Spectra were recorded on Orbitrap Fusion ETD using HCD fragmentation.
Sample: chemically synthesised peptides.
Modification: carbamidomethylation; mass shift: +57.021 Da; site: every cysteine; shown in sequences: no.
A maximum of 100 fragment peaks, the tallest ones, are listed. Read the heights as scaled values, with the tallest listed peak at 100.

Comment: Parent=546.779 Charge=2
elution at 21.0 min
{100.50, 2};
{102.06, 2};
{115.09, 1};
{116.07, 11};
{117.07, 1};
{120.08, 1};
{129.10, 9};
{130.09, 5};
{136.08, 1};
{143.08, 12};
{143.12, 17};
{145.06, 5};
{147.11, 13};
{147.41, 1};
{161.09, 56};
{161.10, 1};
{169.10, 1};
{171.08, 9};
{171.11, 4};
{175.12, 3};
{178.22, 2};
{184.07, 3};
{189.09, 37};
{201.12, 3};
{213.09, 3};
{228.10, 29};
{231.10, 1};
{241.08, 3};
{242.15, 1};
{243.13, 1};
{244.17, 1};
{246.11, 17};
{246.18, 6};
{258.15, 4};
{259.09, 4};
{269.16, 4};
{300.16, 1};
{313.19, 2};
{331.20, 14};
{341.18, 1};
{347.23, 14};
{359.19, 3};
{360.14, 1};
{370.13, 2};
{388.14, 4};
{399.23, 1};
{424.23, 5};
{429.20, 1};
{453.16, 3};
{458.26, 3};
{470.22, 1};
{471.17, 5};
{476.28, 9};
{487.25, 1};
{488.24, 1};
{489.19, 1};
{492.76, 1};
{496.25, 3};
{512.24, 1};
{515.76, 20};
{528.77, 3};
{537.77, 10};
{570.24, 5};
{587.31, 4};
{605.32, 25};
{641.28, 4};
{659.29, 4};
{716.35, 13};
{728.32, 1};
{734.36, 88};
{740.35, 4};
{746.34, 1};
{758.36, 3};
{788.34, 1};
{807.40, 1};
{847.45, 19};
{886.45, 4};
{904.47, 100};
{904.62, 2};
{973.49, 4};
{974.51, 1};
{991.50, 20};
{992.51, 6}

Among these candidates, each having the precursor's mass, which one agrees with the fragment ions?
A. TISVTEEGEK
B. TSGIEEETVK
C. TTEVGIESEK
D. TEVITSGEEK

B
Matched b and y ions per candidate: 3 for A, 15 for B, 5 for C and 4 for D.

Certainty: 0.99
Assigned peaks:
- 102.06: imm E
- 117.07: int. SG-28
- 129.10: y(1)-18
- 130.09: y(1)-17
- 143.12: int. GI-28
- 145.06: int. SG
- 147.11: y(1)
- 161.09: a(2)
- 171.08: b(2)-18
- 171.11: int. GI
- 189.09: b(2)
- 201.12: int. TV
- 213.09: int. ET-18
- 228.10: b(3)-18
- 231.10: int. ET
- 241.08: int. EE-18
- 243.13: int. IE
- 246.11: b(3)
- 246.18: y(2)
- 258.15: int. SGI
- 259.09: int. EE
- 300.16: int. GIE
- 331.20: a(4)
- 341.18: b(4)-18
- 347.23: y(3)
- 359.19: b(4)
- 360.14: int. EET
- 370.13: int. EEE-18
- 388.14: int. EEE
- 424.23: y(7)^2
- 429.20: int. GIEE
- 458.26: y(4)-18
- 470.22: b(5)-18
- 476.28: y(4)
- 487.25: y(9)-18^2
- 488.24: b(5)
- 489.19: int. EEET
- 496.25: y(9)^2
- 537.77: parent-18^2
- 587.31: y(5)-18
- 605.32: y(5)
- 716.35: y(6)-18
- 734.36: y(6)
- 847.45: y(7)
- 886.45: y(8)-18
- 904.47: y(8)
- 973.49: y(9)-18
- 991.50: y(9)
- 992.51: y(9) 13C